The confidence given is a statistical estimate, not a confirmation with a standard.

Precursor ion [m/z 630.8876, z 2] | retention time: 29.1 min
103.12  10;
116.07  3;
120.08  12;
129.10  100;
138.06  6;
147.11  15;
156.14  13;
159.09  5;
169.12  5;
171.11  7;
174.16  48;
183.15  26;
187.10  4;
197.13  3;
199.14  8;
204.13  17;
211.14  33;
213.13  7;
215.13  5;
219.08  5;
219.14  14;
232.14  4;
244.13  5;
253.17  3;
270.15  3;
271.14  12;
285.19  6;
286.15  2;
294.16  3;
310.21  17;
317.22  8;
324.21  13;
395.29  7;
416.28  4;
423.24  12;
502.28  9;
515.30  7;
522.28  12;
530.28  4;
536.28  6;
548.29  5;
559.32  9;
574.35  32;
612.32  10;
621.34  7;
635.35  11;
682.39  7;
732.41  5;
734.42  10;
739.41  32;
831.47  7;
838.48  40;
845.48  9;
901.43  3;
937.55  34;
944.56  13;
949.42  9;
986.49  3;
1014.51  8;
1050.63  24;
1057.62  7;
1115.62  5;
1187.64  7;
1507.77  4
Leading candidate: LPLVVGHEVIGK
Assignment confidence: very high
Mods: none
Mass error: +0.4 ppm
Explained intensity: 50%
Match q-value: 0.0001
Measured neutral mass: 1259.761 Da
Order taken from the database: H7-E8, G11-K12
Ions assigned:
| m/z | ion |
|---|---|
| 129.10 | y1-H2O |
| 183.15 | a2 |
| 204.13 | y2 |
| 211.14 | b2 |
| 317.22 | y3 |
| 416.28 | y4 |
| 423.24 | b8^2+ |
| 574.35 | y11^2+ |
| 682.39 | y6 |
| 739.41 | y7 |
| 838.48 | y8 |
| 845.48 | b8 |
| 937.55 | y9 |
| 944.56 | b9 |
| 1050.63 | y10 |

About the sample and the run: Cleavage enzyme: trypsin.